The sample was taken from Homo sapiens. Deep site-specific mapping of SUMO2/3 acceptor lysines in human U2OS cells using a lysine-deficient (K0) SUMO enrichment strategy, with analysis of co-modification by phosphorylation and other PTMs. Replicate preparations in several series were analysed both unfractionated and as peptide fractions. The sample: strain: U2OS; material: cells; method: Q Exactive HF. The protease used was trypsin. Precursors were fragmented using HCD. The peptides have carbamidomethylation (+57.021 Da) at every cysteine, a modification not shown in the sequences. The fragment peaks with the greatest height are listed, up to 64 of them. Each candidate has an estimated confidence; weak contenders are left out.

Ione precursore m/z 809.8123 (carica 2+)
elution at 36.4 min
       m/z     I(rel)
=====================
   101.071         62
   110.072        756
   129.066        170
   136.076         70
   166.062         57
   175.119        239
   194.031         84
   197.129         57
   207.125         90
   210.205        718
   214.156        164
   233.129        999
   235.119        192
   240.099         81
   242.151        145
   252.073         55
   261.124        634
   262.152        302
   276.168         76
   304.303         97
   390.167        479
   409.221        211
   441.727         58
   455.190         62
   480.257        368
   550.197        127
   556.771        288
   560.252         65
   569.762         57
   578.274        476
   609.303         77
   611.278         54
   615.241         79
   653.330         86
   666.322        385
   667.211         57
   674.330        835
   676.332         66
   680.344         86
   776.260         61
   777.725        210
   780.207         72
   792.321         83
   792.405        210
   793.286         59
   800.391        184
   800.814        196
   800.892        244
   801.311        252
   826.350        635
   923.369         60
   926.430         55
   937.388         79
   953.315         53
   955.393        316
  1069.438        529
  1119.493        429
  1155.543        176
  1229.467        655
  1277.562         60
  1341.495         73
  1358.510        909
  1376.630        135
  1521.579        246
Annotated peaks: 136.08: Imm-Y; 175.12: y1; 233.13: a2; 261.12: b2; 262.15: y2; 390.17: b3; 409.22: y3; 480.26: y4; 550.20: b4; 609.30: y5; 615.24: y10^2; 666.32: y6; 776.26: b6-NH3; 793.29: b6; 800.81: parent-H2O^2; 801.31: parent-NH3^2; 826.35: y7; 937.39: y8-H2O; 953.32: b7; 955.39: y8; 1069.44: y9; 1229.47: y10; 1341.50: y11-NH3; 1358.51: y11; 1521.58: y12
Top candidate: PYECNECGEAFSR
ID confidence: fairly high
Molecular formula: C66H95N19O25S2
Precursor error: -5.4 ppm
Bonds covered: 12 of 12
Source protein: Zinc finger protein 90 homolog (ZFP90, Q8TF47)
Residues: 524-536
Protein's organism: Homo sapiens
Stretches of unproven order: none
Looks chimeric with: QIVGTPVNSEDSDTR [z=2] - 242.15: b2; 276.17: y2; 923.37: y8; 1119.49: y10; 1277.56: y12; 1376.63: y13